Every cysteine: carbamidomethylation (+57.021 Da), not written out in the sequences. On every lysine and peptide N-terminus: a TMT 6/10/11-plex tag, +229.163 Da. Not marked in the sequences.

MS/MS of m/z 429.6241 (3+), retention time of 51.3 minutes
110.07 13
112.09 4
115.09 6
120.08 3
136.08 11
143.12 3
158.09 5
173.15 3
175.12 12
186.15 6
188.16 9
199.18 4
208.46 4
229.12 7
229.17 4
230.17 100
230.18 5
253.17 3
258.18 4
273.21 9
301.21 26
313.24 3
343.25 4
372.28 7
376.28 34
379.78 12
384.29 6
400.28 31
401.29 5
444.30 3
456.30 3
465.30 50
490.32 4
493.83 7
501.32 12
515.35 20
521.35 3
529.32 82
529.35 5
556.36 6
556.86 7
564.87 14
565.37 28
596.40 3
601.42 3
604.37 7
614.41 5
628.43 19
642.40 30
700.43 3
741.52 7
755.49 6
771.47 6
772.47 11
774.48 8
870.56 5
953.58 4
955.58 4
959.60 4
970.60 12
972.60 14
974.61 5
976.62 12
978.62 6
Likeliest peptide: AVELLRK
Probability: 70%
Next best: AVEIIRK (30%)
The I/L forms fit the peaks equally well.
Measured neutral mass: 1285.850 Da
Ion assignments for the first candidate:
376.28  y_1
379.78  y_4^2
444.30  y_5^2
493.83  y_6^2
301.21  b_1
400.28  b_2
529.32  b_3
642.40  b_4
755.49  b_5
456.30  b_6^2
515.35  y_2-NH3
258.18  y_2-NH3^2
628.43  y_3-NH3
741.52  y_4-NH3
870.56  y_5-NH3
273.21  a_1
372.28  a_2
501.32  a_3
614.41  a_4
229.12  internal VE
112.09  imm. R-NH3
230.17  intact tag

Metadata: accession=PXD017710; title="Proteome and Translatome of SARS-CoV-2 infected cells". In terms of species, the sample is from Homo sapiens. Recorded for this sample: run type: fraction series; material: cells; fraction: 7. The digest was prepared with trypsin. The measurements used Q Exactive HF as the mass spectrometer and HCD for fragmentation.